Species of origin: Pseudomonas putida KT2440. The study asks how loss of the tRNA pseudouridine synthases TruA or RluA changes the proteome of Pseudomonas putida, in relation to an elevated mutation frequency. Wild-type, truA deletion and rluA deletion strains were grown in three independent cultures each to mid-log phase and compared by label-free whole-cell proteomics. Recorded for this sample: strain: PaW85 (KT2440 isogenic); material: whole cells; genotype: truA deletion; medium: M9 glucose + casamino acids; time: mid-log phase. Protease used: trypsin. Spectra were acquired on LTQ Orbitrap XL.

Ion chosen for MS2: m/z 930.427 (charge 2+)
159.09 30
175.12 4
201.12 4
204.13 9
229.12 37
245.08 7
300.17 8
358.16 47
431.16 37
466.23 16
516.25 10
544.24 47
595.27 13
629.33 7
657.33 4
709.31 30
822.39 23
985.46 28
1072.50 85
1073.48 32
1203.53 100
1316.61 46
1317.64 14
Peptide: IDEWLMSYLNEFDGK (confidence 99%)
Mods: none; Molecular formula: C85H122N18O27S; Backbone bonds with an ion: 11 of 14; Source protein: Chaperone protein HtpG (htpG, Q88FB9); Organism: Pseudomonas putida; Residues whose order the peaks leave open: I1-D2, F12-D13, G14-K15
Peak assignments:
imm W	159.09
a2	201.12
y2	204.13
b2	229.12
DE internal	245.08
WL internal	300.17
b3	358.16
DEW internal	431.16
y4	466.23
a4	516.25
b4	544.24
y5	595.27
a5	629.33
b5	657.33
y6	709.31
y7	822.39
y8	985.46
y9	1072.50
y10	1203.53
y11	1316.61